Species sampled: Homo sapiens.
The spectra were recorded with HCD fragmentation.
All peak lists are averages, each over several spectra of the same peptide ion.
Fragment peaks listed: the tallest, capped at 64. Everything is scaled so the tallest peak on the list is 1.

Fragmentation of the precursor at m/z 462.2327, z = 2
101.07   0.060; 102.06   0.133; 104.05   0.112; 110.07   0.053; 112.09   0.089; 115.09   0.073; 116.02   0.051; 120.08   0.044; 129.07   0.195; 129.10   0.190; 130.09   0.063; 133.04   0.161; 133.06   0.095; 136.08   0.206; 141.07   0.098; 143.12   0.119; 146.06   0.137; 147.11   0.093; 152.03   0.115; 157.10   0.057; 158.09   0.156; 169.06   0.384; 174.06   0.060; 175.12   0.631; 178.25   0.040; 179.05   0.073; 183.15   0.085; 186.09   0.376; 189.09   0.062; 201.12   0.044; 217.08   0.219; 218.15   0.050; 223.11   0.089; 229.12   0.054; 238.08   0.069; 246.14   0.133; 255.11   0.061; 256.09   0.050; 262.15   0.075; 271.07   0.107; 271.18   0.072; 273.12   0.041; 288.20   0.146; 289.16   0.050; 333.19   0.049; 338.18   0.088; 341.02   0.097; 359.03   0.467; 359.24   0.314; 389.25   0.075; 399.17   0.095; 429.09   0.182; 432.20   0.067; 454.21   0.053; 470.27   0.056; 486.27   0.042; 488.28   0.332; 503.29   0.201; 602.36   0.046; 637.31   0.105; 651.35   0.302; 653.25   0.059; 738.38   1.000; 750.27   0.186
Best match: GQSYEAIR
Assignment confidence: firm
PTMs: none | Calculated mass: 922.4508 Da | Explained intensity: 49% | Bond coverage: 6 of 7 | Protein: Calpain-12 (CAPN12, Q6ZSI9) | Order not fixed by the main ion series: G1-Q2
Matched peaks: 101.07 imm. Q; 102.06 imm. E; 112.09 imm. R-NH3; 136.08 imm. Y; 158.09 a2; 169.06 b2-NH3; 175.12 y1; 186.09 b2; 255.11 b3-H2O; 256.09 b3-NH3; 271.18 y2-NH3; 273.12 b3; 288.20 y2; 359.24 y3; 470.27 y4-H2O; 488.28 y4; 651.35 y5; 738.38 y6